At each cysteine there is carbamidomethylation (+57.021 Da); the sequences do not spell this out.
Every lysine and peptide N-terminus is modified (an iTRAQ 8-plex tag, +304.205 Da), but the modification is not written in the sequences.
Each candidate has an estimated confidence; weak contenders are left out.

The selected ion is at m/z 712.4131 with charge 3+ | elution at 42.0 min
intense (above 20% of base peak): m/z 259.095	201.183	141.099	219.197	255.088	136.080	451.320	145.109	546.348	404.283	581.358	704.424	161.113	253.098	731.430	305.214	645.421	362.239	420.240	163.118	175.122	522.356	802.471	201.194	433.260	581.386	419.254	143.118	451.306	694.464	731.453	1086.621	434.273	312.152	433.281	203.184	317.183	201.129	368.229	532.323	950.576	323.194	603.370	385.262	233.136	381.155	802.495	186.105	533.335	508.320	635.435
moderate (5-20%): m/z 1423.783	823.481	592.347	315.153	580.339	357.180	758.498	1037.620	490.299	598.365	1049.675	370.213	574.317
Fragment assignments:
mz,ion
175.122,y1+
385.262,y3+
581.386,y5+
694.464,y6+
950.576,y8+
362.239,b1+
546.348,b3+
603.370,b4+
731.430,b5+
802.471,b6+
1086.621,b9+
368.229,y3-NH3+
1423.783,b12-H2O+
305.214,tag ion
Sequence: GALGQAVNAVQQLPVPIR
Est. probability: 0.99
Not ruled out: nothing close
Molecular formula: C88[13C]7H163N28[15N]O26; Calculated monoisotopic mass: 2134.2529 Da; Mass error: -16.6 ppm; Explained intensity: 21%; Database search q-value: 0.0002; Measured neutral mass: 2134.217 Da; Stretches of unproven order: A2-L3, V7-A9, P14-V15, P16-I17

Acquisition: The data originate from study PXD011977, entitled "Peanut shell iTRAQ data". The specimen is from Arachis hypogaea. Cleaved with trypsin. What were the spectra measured on? TripleTOF 5600.